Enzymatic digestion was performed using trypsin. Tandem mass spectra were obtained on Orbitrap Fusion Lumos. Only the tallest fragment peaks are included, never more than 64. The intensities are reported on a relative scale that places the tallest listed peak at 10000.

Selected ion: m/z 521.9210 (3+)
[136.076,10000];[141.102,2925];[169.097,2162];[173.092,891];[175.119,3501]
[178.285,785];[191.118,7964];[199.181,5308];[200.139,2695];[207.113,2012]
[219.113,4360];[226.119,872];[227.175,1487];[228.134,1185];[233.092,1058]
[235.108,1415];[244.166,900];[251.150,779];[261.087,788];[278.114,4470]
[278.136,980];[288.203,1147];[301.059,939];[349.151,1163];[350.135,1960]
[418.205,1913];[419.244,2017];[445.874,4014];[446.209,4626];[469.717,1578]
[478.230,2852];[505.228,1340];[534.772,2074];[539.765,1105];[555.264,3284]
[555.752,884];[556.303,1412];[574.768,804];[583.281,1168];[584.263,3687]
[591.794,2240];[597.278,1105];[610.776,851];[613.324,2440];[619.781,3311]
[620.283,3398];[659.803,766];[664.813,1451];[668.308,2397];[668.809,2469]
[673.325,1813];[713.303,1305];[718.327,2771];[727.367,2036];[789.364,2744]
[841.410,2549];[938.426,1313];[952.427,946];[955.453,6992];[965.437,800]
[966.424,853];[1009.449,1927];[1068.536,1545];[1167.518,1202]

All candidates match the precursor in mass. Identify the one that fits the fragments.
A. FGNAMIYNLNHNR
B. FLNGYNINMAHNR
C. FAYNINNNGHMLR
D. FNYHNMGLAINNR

FAYNINNNGHMLR, labeled C.

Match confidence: 0.99
Fragment matches:
| m/z | ion |
|---|---|
| 136.08 | imm(Y) |
| 175.12 | y1 |
| 191.12 | a2 |
| 200.14 | internal-NI-CO |
| 207.11 | internal-AY-CO |
| 219.11 | b2 |
| 228.13 | internal-NI |
| 235.11 | internal-AY |
| 278.11 | internal-YN |
| 288.20 | y2 |
| 349.15 | internal-AYN |
| 419.24 | y3 |
| 469.72 | y8-NH3++ |
| 478.23 | y8++ |
| 534.77 | y9++ |
| 556.30 | y4 |
| 583.28 | y10-NH3++ |
| 591.79 | y10++ |
| 613.32 | y5 |
| 664.81 | y11-NH3++ |
| 673.33 | y11++ |
| 727.37 | y6 |
| 841.41 | y7 |
| 938.43 | y8-NH3 |
| 955.45 | y8 |
| 1068.54 | y9 |